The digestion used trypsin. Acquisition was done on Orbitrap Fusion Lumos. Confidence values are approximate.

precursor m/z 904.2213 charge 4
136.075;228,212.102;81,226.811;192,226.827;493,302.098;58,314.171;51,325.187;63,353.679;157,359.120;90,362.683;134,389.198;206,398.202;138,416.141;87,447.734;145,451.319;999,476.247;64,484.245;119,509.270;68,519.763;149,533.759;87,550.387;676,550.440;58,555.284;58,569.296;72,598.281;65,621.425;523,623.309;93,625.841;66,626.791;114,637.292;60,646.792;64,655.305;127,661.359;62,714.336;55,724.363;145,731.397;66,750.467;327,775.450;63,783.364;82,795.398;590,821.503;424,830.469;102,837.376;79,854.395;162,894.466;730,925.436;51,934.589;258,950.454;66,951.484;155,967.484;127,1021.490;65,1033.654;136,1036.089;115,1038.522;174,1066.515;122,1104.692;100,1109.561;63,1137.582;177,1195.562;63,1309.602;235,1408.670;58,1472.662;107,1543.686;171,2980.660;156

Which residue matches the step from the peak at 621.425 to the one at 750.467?
The gap amounts to 129.042; the matching residue is glutamate (E) at residue mass 129.043.

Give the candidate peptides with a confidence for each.
[+304.2071]-GM[+15.9949]NTAVGDEGGYAPNLGSNAEALAVIAEAVK[+304.2071] 0.99

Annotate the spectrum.
136.075 immonium Y, 212.102 int PN, 302.098 int GDE, 314.171 int EAL, 325.187 int PNL, 359.120 int GDEG, 451.319 y1, 509.270 b2, 550.387 y2, 621.425 y3, 623.309 b3, 724.363 b4, 731.397 b5-CH4SO, 750.467 y4, 795.398 b5, 821.503 y5, 830.469 b6-CH4SO, 894.466 b6, 934.589 y6, 951.484 b7, 1033.654 y7, 1036.089 y18++, 1038.522 a8, 1066.515 b8, 1104.692 y8, 1195.562 b9, 1309.602 b11, 1408.670 b12-CH4SO, 1472.662 b12, 1543.686 b13

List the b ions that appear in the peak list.
b2, b3, b4, b5, b6, b7, b8, b9, b11, b12 and b13.

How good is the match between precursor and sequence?
Theoretical m/z 904.2220; mass error -0.8 ppm.

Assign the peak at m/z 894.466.
The peak at m/z 894.466 comes from b6, that is, the first 6 residues (GMNTAV), charge 1+.

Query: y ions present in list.
y1, y2, y3, y4, y5, y6, y7, y8 and y18.